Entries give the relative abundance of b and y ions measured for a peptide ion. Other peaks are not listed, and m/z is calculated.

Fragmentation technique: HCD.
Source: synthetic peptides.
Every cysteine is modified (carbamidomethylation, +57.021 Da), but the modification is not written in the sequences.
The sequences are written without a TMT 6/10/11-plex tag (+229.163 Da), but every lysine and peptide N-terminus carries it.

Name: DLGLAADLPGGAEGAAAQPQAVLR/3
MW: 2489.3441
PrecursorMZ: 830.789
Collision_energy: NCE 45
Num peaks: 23
175.12 25 y1
288.20 6 y2
345.20 25 b1
387.27 3 y3
458.28 15 b2
515.30 37 b3
586.37 2 y5
628.39 45 b4
683.42 34 y6
699.42 32 b5
770.46 12 b6
811.48 8 y7
882.52 14 y8
885.49 100 b7
953.55 13 y9
998.57 17 b8
1024.59 5 y10
1081.61 13 y11
1152.65 1 b10
1210.65 7 y12
1338.71 1 y14
1395.73 5 y15
1492.79 4 y16

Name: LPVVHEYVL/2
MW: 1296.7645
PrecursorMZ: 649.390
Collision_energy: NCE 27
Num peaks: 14
231.17 3 y2
343.25 6 b1
388.26 19 b5 2+
394.23 1 y3
452.78 82 b6 2+
523.28 1 y4
534.31 100 b7 2+
539.38 4 b3
583.84 75 b8 2+
638.44 15 b4
660.34 3 y5
775.50 6 b5
904.55 3 b6
955.52 2 y8

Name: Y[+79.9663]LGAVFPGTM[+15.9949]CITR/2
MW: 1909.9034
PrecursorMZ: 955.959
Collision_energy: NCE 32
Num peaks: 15
175.12 34 y1
276.17 13 y2
389.25 8 y3
473.20 58 b1
586.28 31 b2
643.31 18 b3
696.32 6 y5
714.34 42 b4
813.41 84 b5
951.44 32 y8
960.48 100 b6
1098.51 20 y9
1197.58 7 y10
1325.63 7 y12
1438.72 10 y13

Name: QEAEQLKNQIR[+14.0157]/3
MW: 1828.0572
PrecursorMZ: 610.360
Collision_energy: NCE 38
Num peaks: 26
189.13 100 y1
302.22 8 y2
358.23 31 b1
430.28 6 y3
451.29 4 y5 2+
487.27 38 b2
507.83 8 y6 2+
544.32 13 y4
558.31 27 b3
571.86 23 y7 2+
636.39 8 y8 2+
643.38 35 b7 2+
671.90 20 y9 2+
687.35 29 b4
700.40 28 b8 2+
736.43 21 y10 2+
764.43 43 b9 2+
815.41 20 b5
820.97 19 b10 2+
901.58 4 y5
928.49 7 b6
1014.66 2 y6
1142.72 2 y7
1271.76 1 y8
1342.80 1 y9
1471.84 1 y10

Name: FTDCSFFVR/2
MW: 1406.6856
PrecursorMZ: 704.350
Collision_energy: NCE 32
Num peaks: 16
175.12 67 y1
274.19 5 y2
377.24 30 b1
421.26 5 y3
478.29 10 b2
568.32 4 y4
593.31 84 b3
655.36 7 y5
753.34 9 b4
815.39 100 y6
840.38 36 b5
930.41 13 y7
987.44 60 b6
1031.46 43 y8
1134.51 49 b7
1233.58 27 b8

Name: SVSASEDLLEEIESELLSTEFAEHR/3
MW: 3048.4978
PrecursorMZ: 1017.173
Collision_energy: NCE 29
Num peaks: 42
175.12 16 y1
312.18 24 y2
317.20 2 b1
330.17 7 y5 2+
416.27 7 b2
441.22 12 y3
445.21 2 y7 2+
488.73 2 y8 2+
503.30 4 b3
512.26 12 y4
545.27 5 y9 2+
574.34 13 b4
601.81 3 y10 2+
659.33 21 y5
661.37 8 b5
666.33 2 y11 2+
709.85 4 y12 2+
774.37 3 y13 2+
788.37 17 y6
790.41 12 b6
830.91 2 y14 2+
889.42 33 y7
895.43 2 y15 2+
905.44 75 b7
959.96 2 y16 2+
976.45 100 y8
1018.53 86 b8
1073.04 2 y18 2+
1089.53 73 y9
1131.61 57 b9
1202.62 41 y10
1260.65 35 b10
1331.66 22 y11
1389.69 48 b11
1418.69 46 y12
1502.78 13 b12
1547.73 42 y13
1631.82 8 b13
1660.82 16 y14
1789.86 7 y15
1847.90 3 b15
1918.90 5 y16

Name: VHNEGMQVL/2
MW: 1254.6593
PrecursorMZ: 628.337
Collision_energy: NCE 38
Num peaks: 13
132.10 3 y1
231.17 3 y2
329.24 6 b1
355.20 15 b4 2+
383.71 100 b5 2+
449.23 15 b6 2+
466.30 14 b2
513.26 16 b7 2+
580.34 5 b3
709.38 5 b4
766.40 14 b5
897.45 15 b6
1025.50 4 b7

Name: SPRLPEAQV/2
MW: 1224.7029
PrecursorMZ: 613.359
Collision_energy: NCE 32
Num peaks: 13
118.09 4 y1
246.14 14 y2
317.20 31 b1
342.22 3 b4 2+
455.27 49 b6 2+
490.79 22 b7 2+
543.28 17 y5
554.82 100 b8 2+
570.36 9 b3
656.36 6 y6
683.44 9 b4
909.52 38 y8
980.57 7 b7

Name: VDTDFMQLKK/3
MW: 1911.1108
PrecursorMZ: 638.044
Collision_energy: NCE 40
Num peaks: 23
329.24 41 b1
367.27 9 y2 2+
376.28 73 y1
423.81 15 y3 2+
444.27 76 b2
487.84 17 y4 2+
545.31 11 b3
553.36 13 y5 2+
626.90 62 y6 2+
660.34 100 b4
684.41 7 y7 2+
733.53 21 y2
734.93 36 y8 2+
768.93 13 b9 2+
792.45 23 y9 2+
807.41 34 b5
846.62 16 y3
938.45 19 b6
974.68 9 y4
1066.51 14 b7
1105.72 5 y5
1179.59 9 b8
1252.79 3 y6

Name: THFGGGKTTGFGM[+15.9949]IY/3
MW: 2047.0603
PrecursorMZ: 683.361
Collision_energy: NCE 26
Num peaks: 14
182.08 29 y1
295.17 41 y2
331.22 6 b1
468.28 29 b2
572.34 18 b7 2+
615.35 12 b3
622.86 18 b8 2+
672.37 6 b4
673.39 47 b9 2+
701.90 35 b10 2+
775.43 35 b11 2+
803.94 47 b12 2+
877.46 100 b13 2+
934.00 12 b14 2+

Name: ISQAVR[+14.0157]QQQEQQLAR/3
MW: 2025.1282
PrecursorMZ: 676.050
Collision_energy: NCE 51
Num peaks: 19
175.12 100 y1
246.16 23 y2
343.25 54 b1
359.24 9 y3
430.29 44 b2
449.79 5 b6 2+
487.30 8 y4
513.82 7 b7 2+
558.34 79 b3
577.85 11 b8 2+
615.36 13 y5
629.38 58 b4
641.88 7 b9 2+
706.40 8 b10 2+
728.45 18 b5
744.40 7 y6
872.46 9 y7
1000.52 6 y8
1128.58 5 y9